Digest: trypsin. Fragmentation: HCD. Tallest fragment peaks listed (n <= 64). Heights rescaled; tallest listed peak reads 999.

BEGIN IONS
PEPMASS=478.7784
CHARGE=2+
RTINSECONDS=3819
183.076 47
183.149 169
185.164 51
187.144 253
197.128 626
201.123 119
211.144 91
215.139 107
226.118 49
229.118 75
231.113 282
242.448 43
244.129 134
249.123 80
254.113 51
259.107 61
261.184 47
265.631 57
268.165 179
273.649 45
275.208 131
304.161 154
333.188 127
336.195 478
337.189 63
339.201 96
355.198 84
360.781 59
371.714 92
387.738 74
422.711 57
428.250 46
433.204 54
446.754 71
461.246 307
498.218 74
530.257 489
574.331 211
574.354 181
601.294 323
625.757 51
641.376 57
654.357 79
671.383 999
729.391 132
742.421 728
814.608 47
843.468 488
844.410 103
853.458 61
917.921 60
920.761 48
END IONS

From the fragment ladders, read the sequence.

At charge 2+, a precursor m/z of 478.7784 gives a neutral mass of 955.542 Da.

y ladder, read from the C-terminal end, beginning with water plus a proton (19.018):
y(n) 333.188: +314.170 = tentatively K + W, order unknown
y(n) 461.246: +128.058 = Q
y(n) 574.331: +113.085 = L/I
y(n) 671.383: +97.052 = P
y(n) 742.421: +71.038 = A
y(n) 843.468: +101.047 = T
Remainder from the last y ion to MH+: 113.08 = L/I

Combined: LTAPLQ<314.170>. These steps give only the mass of each gap. Each L may be isoleucine.

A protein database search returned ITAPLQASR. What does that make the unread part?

ASR accounts for the 314.170 gap (calc. 314.170).
The peptide's calculated mass is 955.545 Da.

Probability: 0.99
Explained peaks: internal PL-CO at 183.149; a2+ at 187.144; b2-H2O+ at 197.128; internal PL at 211.144; b2+ at 215.139; b3-H2O+ at 268.165; y3+ at 333.188; y6++ at 336.195; internal PLQ at 339.201; y7++ at 371.714; y4+ at 461.246; y5+ at 574.331; y6-NH3+ at 654.357; y6+ at 671.383; y7+ at 742.421; y8+ at 843.468
Another precursor seems to contribute: EFSDIDKAPEER, charge 3, m/z 479.23; its peaks: y2+ at 304.161; y3+ at 433.204; y4+ at 530.257; y5+ at 601.294; y6+ at 729.391; y7+ at 844.410